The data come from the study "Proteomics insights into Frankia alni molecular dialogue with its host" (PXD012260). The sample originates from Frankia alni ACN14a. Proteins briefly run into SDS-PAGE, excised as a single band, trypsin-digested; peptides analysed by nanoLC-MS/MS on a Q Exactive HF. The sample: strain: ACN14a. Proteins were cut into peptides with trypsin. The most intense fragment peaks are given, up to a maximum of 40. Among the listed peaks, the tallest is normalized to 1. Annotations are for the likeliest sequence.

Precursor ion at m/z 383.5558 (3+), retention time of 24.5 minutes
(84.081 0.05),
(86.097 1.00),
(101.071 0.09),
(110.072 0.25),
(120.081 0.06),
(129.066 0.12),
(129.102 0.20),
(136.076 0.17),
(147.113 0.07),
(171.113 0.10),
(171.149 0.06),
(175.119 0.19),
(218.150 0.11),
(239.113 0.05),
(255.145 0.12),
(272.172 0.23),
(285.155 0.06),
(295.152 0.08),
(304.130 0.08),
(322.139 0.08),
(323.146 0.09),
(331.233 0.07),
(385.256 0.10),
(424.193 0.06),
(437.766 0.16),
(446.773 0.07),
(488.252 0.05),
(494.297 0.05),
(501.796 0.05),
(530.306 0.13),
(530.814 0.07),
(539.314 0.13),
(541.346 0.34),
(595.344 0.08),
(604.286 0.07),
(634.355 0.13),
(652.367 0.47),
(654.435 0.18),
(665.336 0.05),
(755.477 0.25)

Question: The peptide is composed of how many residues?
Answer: A total of 12 residues.

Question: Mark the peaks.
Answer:
175.119 y1
272.172 y2
385.256 y3
541.346 y5
654.435 y6
755.477 y7
446.773 y8++
539.314 y11++
129.066 b2
665.336 b8
255.145 y2-NH3
437.766 y8-H2O++
501.796 y10-H2O++
530.306 y11-H2O++
239.113 b4-H2O
101.071 a2
171.113 int. IG
323.146 int. GGAH
86.097 imm L/I
110.072 imm H

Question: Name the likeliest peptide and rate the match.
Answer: AGGAHTIGVIPR [99%]

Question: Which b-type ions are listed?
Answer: b2 and b8.

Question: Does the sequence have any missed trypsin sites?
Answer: None.